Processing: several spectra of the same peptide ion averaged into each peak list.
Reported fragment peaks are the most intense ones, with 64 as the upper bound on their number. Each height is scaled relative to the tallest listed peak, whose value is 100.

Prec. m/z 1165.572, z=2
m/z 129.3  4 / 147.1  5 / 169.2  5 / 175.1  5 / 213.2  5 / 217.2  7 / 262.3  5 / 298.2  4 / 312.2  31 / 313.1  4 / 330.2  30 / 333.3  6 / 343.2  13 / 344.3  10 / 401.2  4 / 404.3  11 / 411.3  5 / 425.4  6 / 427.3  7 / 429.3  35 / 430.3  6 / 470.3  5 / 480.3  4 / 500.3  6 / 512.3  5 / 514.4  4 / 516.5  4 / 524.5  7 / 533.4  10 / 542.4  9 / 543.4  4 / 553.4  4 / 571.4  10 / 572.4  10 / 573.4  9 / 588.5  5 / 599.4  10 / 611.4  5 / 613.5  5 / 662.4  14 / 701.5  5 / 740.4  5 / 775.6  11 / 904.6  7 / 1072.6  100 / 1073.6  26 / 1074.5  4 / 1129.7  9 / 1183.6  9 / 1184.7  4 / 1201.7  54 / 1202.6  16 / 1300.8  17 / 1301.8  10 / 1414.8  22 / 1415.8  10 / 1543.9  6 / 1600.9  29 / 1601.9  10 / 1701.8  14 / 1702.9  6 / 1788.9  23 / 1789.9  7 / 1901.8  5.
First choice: DTIVLSTGENVEPAEIEEAASR
ID confidence: very high, 99%
Other possibilities: none in contention
Modifications: none
Theoretical neutral mass: 2329.1285 Da
Cleavages seen: 19 of 21
Order not shown by the fragments: D1-T2, P13-A14
Peak annotations: 175.1 -> y1, 217.2 -> b2, 262.3 -> y2, 312.2 -> b3-H2O, 330.2 -> b3, 333.3 -> y3, 401.2 -> a4, 404.3 -> y4, 411.3 -> b4-H2O, 429.3 -> b4, 430.3 -> b4 iso1, 514.4 -> a5, 524.5 -> b5-H2O, 533.4 -> y5, 542.4 -> b5, 611.4 -> b6-H2O, 662.4 -> y6, 775.6 -> y7, 904.6 -> y8, 1072.6 -> y10, 1073.6 -> y10 iso1, 1129.7 -> b11, 1183.6 -> y11-H2O, 1201.7 -> y11, 1202.6 -> y11 iso1, 1300.8 -> y12, 1301.8 -> y12 iso1, 1414.8 -> y13, 1415.8 -> y13 iso1, 1543.9 -> y14, 1600.9 -> y15, 1601.9 -> y15 iso1, 1701.8 -> y16, 1702.9 -> y16 iso1, 1788.9 -> y17, 1789.9 -> y17 iso1

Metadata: The origin of the sample is Zea mays. These are HCD spectra. Fragment m/z values are accurate only to about 0.5.